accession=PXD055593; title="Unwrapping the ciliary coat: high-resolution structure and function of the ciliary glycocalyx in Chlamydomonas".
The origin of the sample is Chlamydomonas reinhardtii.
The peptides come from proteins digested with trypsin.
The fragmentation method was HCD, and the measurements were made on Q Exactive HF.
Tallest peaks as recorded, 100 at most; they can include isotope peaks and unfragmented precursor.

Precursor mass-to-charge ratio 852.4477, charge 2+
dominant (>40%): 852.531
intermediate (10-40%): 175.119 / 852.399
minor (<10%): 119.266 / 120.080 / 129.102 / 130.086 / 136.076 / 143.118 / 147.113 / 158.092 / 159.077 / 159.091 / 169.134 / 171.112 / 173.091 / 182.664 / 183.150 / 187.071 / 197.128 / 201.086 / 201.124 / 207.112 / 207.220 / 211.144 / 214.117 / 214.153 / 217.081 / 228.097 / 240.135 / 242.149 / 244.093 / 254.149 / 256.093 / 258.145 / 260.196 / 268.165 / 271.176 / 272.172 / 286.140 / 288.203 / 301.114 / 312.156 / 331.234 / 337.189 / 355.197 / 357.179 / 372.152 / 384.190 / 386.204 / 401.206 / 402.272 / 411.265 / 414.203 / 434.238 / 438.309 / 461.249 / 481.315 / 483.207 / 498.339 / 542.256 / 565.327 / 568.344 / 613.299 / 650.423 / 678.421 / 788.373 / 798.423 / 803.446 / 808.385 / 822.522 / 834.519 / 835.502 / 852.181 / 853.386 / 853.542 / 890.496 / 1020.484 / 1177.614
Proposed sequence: GLDAGLDTASGSGTVAAIK [0.99]
Mods: none
Calculated monoisotopic mass: 1702.8737 Da
Error: +4.2 ppm
Backbone bonds with an ion: 10 of 18
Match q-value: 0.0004
Neutral mass: 1702.881 Da
Stretches of unproven order: G1-L2, D7-A9, S10-V15
Peak annotations: 129.10 [y(1)-H2O], 130.09 [y(1)-NH3], 143.12 [a(2)], 147.11 [y(1)], 171.11 [b(2)], 242.15 [int. AGL], 244.09 [int. DAG], 258.15 [a(3)], 260.20 [y(2)], 286.14 [b(3)], 331.23 [y(3)], 357.18 [b(4)], 386.20 [a(5)], 401.21 [int. LDTA], 402.27 [y(4)], 414.20 [b(5)], 890.50 [y(10)], 1177.61 [y(13)]